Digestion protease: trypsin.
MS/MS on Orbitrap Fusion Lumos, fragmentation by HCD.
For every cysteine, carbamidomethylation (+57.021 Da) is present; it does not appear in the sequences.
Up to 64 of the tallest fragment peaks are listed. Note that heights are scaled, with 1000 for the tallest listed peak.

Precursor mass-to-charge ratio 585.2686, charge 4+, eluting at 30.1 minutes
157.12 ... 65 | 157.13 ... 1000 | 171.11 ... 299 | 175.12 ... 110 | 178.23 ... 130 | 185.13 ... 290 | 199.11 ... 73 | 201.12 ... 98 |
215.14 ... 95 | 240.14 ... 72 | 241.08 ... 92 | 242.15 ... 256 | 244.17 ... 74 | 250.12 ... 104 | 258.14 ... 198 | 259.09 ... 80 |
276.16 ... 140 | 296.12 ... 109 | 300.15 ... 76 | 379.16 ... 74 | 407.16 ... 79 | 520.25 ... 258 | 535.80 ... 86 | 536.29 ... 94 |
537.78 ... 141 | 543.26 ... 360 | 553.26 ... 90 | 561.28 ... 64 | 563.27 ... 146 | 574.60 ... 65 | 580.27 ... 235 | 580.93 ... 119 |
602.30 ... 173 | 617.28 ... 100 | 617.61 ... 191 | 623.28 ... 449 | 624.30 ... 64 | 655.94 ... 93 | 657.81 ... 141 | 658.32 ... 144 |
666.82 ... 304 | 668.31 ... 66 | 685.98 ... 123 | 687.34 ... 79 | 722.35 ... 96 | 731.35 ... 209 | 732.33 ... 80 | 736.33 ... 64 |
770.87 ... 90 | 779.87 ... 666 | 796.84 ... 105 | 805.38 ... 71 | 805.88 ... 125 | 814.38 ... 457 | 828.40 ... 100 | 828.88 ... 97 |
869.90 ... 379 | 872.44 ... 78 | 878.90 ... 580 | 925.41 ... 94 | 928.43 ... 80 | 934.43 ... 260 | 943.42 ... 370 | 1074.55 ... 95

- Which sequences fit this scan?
  ALGLEES[+79.9663]PEEEGKAREQEEK (99%)

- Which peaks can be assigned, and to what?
  a2 (157.13), int. LG (171.11), b2 (185.13), int. EE-H2O (241.08), b3 (242.15), y2-H2O (258.14), int. EE (259.09), y2 (276.16), int. GLE (300.15), y13+++ (520.25), y9++ (537.78), y10++ (602.30), y11-H2O++ (657.81), y11-NH3++ (658.32), y11++ (666.82), y12++ (731.35), y13-H2O++ (770.87), y13++ (779.87), y14-H3PO4++ (814.38), y15-H3PO4++ (878.90), y16-H3PO4++ (943.42), y9 (1074.55)